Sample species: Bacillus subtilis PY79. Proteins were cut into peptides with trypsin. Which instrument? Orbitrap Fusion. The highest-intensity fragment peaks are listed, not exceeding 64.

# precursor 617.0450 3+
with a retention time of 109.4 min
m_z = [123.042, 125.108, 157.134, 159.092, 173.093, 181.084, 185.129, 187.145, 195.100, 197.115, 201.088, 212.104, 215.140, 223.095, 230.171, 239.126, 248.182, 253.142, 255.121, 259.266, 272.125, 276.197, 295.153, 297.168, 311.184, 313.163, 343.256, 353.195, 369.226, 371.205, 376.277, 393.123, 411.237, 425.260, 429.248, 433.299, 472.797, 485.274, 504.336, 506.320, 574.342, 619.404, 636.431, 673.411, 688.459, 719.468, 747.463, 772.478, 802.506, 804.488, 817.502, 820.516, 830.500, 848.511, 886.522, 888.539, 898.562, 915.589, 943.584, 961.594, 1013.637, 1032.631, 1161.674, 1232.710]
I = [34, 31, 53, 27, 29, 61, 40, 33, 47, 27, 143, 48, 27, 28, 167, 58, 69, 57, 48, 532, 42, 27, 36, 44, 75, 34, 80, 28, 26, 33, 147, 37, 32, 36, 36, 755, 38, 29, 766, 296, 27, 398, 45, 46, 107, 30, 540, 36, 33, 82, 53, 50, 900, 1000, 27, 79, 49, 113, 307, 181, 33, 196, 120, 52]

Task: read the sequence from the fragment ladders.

The precursor, m/z 617.0450 with charge state 3+, has neutral mass 1848.113 Da.

y-ion series, C-terminus onward, starting at 19.018 (water plus a proton):
y1 376.277: +357.259 = K(+229.16)
y2 433.299: +57.022 = G
y3 504.336: +71.037 = A
y5 688.459: +184.123 = perhaps A + L/I (order unknown)
y6 817.502: +129.043 = E
y7 888.539: +71.037 = A
Beyond the last y ion, up to the whole peptide (MH+): 960.58 = unidentified residues

b series (read from the N-terminus; start 1.007, a proton):
b1 343.256: +342.249 = L/I with the terminal +229.16
b2 506.320: +163.064 = Y
b3 619.404: +113.084 = L/I
b4 747.463: +128.059 = Q
b5 848.511: +101.048 = T
b6 961.594: +113.083 = L/I
b7 1032.631: +71.037 = A
b8 1161.674: +129.043 = E
b9 1232.710: +71.036 = A

b 1232.710 plus y 504.336 differs from the neutral mass plus two protons by 113.08 = L/I

Peptide matched to the spectrum: (+229.16)-LYLQTIAEAIAGK(+229.16), computed mass 1848.113 Da. Caveat: nothing in these steps tells L from I.

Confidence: 0.99
Assigned peaks:
  157.134 int IA-CO
  173.093 int AE-CO
  185.129 int IA
  187.145 int TI-CO
  201.088 int AE
  215.140 int TI
  230.171 cleaved tag
  272.125 int AEA
  343.256 b1
  376.277 y1
  433.299 y2
  504.336 y3
  506.320 b2
  619.404 b3
  688.459 y5
  719.468 a4
  747.463 b4
  817.502 y6
  820.516 a5
  830.500 b5-H2O
  848.511 b5
  888.539 y7
  943.584 b6-H2O
  961.594 b6
  1032.631 b7
  1161.674 b8
  1232.710 b9
Another precursor seems to contribute: (+229.16)-LSSGVVWSLPITLPVDAQK(+229.16)/4 at m/z 617.87, with b4 574.342, b5 673.411, b6 772.478, y6 886.522